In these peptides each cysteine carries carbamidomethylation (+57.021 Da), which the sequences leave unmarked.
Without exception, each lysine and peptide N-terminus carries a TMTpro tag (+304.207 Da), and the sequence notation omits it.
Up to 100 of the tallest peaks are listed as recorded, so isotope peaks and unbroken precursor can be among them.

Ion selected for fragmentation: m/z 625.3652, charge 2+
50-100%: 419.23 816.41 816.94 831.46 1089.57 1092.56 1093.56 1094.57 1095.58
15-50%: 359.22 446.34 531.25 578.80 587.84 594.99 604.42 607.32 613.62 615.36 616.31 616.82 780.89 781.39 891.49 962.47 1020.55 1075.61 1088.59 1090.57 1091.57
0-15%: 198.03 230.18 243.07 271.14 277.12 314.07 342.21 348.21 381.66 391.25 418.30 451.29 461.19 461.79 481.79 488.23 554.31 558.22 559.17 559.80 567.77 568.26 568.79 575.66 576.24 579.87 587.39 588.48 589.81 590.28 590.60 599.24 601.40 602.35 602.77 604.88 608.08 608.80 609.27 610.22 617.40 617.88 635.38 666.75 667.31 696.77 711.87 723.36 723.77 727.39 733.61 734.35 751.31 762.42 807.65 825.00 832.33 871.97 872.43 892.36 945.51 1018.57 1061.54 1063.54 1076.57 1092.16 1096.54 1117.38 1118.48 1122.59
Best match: NPVFEALR (prob. 99%)
PTMs: only the fixed ones
Chemical formula: C51[13C]7H93N13[15N]2O15
Mass error: +0.6 ppm
Explained intensity: 26%
Cleavages seen: 6 of 7
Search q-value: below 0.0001
Observed mass: 1248.716 Da
Stretches of unproven order: P2-V3
Assigned peaks: 271.14 = y2-NH3, 342.21 = y3-NH3, 359.22 = y3, 391.25 = a1, 419.23 = b1, 587.39 = a3, 615.36 = b3, 616.31 = precursor-H2O 2+, 635.38 = y5, 762.42 = b4, 831.46 = y7, 832.33 = y7 13C, 891.49 = b5, 892.36 = b5 13C, 945.51 = b6-NH3, 962.47 = b6, 1075.61 = b7, 1076.57 = b7 13C

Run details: Derived from Streptomyces formicae. Proteins were subjected to digestion with trypsin. Measured on Orbitrap Eclipse (CID). Expect fragment mass errors of up to 0.5 m/z.